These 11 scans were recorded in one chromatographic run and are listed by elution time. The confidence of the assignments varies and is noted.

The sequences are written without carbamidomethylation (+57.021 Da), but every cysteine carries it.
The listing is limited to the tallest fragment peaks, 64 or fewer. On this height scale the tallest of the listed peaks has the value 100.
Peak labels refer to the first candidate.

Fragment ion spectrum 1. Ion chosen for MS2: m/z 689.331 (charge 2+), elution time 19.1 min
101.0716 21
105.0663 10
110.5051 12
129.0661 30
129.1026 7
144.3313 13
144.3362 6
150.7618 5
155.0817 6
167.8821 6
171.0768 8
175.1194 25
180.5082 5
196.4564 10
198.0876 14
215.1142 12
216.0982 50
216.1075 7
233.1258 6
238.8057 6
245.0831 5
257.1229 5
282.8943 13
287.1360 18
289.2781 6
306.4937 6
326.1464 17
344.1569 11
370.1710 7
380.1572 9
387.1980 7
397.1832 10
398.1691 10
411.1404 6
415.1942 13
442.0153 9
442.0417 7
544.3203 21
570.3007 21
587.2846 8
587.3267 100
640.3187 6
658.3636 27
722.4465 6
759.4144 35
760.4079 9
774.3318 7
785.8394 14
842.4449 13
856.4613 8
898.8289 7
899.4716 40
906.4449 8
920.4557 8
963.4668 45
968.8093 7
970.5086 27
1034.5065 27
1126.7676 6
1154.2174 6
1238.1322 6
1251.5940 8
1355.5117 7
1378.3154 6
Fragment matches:
ion	m/z
y(1) +R	175.1194
y(9)	906.4449
y(10) +G	963.4668
y(11) +A	1034.5065
b(4)	344.1569
b(5) +A	415.1942
b(4)-H2O	326.1464
b(5)-H2O	397.1832
b(5)-NH3	398.1691
a(1)	101.0716
a(3)	215.1142
a(5)	387.1980
internal GGT-H2O	198.0876
internal GGT	216.0982
internal GGTA	287.1360
Possible peptides:
1. QGGTAGRSDTSAGGR [60%]

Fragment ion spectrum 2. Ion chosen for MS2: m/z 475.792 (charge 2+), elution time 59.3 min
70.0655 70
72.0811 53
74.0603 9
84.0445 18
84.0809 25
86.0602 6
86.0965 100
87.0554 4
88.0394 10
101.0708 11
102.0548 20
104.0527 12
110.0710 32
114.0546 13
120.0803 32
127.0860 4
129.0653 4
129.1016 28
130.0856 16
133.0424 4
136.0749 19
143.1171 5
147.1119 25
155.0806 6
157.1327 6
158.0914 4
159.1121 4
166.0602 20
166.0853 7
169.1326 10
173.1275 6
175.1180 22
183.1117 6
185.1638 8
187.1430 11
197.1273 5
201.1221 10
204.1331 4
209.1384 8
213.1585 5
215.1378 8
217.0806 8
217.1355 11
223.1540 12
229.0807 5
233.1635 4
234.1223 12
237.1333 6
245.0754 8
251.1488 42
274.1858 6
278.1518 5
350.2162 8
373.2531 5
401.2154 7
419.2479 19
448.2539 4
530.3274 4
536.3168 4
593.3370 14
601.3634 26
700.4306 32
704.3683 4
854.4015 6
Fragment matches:
ion	m/z
y(1) +R	175.1180
y(4) +ILE	530.3274
y(5) +A	601.3634
y(6) +V	700.4306
y(7)^2 +H	419.2479
b(2) +LH	251.1488
b(3) +V	350.2162
y(1)-NH3	158.0914
a(2)	223.1540
imm. V	72.0811
imm. E-H2O	84.0445
imm. L/I	86.0965
imm. E	102.0548
imm. H	110.0710
Possible peptides:
1. LHVAILER [85%]

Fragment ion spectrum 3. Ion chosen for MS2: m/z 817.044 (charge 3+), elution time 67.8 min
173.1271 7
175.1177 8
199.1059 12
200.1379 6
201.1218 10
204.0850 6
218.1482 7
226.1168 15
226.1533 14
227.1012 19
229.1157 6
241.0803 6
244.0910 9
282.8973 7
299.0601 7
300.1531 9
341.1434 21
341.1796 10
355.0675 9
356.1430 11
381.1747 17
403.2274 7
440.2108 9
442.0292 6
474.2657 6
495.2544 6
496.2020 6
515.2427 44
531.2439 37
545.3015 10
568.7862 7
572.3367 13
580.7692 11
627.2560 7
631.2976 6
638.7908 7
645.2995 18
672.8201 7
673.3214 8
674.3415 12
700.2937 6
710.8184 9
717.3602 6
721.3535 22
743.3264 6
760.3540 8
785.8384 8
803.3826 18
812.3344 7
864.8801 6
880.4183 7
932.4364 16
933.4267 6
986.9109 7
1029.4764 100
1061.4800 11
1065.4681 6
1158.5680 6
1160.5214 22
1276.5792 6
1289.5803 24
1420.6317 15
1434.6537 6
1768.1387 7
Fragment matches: nothing assigned
Possible peptides: none found

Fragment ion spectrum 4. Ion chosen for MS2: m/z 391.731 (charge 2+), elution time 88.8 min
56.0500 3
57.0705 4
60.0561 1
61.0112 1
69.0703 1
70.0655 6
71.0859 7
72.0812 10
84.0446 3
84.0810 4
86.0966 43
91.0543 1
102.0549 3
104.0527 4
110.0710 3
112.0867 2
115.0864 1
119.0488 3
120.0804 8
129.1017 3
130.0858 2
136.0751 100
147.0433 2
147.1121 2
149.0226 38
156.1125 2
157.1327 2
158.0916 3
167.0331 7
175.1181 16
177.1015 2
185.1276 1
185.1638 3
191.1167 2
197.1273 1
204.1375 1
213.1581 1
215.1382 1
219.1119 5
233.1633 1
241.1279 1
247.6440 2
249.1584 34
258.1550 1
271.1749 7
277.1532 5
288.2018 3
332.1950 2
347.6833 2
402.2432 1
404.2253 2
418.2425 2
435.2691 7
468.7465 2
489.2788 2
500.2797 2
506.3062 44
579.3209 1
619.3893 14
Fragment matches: nothing assigned
Possible peptides: no confident match

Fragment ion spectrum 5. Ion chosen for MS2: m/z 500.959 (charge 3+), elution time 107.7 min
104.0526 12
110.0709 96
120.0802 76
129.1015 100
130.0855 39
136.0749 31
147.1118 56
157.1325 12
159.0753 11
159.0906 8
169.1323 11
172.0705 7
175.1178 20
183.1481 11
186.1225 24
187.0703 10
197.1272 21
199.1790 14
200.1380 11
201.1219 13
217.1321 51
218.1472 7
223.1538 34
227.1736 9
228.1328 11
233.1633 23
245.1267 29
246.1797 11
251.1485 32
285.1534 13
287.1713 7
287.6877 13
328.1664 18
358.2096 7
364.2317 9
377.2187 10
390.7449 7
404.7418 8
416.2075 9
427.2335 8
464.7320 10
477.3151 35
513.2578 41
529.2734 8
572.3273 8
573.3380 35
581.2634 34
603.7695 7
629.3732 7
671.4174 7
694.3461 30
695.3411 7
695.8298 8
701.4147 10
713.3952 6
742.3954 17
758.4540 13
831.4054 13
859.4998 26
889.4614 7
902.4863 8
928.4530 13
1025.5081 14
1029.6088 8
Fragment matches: nothing assigned
Possible peptides: no confident match

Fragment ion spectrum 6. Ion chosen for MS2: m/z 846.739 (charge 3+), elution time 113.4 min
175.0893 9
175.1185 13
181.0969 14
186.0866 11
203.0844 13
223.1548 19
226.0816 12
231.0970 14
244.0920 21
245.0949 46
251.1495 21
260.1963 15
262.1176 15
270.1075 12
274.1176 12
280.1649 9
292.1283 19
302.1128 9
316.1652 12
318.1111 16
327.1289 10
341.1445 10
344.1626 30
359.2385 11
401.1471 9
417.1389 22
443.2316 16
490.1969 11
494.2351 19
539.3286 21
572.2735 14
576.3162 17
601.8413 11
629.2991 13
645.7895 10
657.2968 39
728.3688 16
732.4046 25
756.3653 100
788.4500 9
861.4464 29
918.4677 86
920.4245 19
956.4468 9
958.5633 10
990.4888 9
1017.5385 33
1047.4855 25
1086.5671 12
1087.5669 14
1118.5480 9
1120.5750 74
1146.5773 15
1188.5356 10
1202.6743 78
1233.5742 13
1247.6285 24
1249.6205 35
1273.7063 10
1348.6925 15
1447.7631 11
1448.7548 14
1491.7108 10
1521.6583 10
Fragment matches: nothing assigned
Possible peptides: no peptide assigned

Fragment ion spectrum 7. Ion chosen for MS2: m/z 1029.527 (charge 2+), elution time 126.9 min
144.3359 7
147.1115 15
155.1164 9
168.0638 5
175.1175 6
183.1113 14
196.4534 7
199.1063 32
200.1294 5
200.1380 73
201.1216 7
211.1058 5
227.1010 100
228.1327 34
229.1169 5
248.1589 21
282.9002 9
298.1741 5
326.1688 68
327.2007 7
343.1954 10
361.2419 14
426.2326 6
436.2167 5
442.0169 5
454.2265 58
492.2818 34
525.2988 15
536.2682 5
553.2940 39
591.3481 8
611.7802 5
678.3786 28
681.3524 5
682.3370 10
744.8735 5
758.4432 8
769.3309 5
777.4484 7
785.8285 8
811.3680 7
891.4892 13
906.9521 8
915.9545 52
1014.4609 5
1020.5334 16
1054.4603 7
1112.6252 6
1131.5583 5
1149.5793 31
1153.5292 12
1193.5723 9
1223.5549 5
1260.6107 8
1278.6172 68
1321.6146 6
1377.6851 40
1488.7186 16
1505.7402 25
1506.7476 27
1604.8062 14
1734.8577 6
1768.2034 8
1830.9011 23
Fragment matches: nothing assigned
Possible peptides: not identified

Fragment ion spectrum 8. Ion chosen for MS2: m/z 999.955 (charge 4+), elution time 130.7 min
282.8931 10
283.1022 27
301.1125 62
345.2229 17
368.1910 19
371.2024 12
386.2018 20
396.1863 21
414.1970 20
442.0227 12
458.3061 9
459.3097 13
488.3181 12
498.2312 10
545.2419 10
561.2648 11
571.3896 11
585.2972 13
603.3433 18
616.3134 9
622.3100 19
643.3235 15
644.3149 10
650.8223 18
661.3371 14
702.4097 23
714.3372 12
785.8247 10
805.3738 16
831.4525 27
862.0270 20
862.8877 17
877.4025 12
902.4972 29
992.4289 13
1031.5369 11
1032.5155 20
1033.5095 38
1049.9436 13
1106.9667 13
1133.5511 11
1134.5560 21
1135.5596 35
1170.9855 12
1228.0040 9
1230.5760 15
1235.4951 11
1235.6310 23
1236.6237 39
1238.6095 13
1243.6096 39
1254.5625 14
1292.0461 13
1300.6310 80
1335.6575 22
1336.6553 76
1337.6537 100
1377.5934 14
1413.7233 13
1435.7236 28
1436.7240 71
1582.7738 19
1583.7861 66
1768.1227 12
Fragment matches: nothing assigned
Possible peptides: no peptide assigned

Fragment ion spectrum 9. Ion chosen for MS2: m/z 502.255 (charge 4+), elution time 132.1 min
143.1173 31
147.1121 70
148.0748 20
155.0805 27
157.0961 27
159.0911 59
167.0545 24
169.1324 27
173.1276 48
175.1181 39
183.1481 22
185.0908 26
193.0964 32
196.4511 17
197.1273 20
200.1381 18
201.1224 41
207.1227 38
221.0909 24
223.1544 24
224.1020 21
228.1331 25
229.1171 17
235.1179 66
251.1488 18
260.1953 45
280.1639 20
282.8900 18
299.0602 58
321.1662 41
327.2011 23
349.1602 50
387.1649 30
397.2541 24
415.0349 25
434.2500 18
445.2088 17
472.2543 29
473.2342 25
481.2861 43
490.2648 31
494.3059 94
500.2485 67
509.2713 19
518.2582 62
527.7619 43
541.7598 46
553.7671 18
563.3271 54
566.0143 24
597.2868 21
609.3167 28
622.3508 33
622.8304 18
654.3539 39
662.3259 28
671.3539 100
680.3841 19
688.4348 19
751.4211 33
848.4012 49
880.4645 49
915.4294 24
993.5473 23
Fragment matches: nothing assigned
Possible peptides: no confident match

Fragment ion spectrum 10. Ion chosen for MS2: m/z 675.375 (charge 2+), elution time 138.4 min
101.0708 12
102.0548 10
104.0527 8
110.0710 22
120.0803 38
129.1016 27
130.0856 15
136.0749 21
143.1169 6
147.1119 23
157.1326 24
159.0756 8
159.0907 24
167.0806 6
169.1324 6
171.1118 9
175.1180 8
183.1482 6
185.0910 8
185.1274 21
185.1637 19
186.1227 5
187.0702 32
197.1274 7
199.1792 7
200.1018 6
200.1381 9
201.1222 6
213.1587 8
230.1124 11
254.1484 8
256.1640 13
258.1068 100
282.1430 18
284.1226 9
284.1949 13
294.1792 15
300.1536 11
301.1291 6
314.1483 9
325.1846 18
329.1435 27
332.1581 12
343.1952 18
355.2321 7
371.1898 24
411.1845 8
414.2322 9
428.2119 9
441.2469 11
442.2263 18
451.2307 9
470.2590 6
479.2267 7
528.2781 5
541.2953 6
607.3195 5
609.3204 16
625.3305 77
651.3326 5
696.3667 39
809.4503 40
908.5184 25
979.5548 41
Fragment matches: nothing assigned
Possible peptides: none found

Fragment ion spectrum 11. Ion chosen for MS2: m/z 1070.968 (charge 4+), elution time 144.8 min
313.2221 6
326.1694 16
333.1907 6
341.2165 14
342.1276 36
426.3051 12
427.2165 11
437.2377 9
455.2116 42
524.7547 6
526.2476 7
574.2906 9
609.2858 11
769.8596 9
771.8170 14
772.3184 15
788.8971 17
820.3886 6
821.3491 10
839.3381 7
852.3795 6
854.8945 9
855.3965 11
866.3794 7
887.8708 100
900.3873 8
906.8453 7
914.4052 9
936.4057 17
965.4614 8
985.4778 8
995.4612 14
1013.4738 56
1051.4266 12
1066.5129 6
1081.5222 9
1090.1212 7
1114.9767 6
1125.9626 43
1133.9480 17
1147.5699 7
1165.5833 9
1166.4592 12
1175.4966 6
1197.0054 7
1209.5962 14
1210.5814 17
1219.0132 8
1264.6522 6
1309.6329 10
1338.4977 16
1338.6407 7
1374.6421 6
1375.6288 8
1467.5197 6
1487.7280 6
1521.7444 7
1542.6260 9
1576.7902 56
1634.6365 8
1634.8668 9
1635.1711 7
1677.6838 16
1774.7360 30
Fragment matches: nothing assigned
Possible peptides: no confident match

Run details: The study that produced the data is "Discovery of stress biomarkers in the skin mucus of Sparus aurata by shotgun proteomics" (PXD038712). Sample from Sparus aurata. Proteins were subjected to digestion with trypsin. Source instrument: Q Exactive.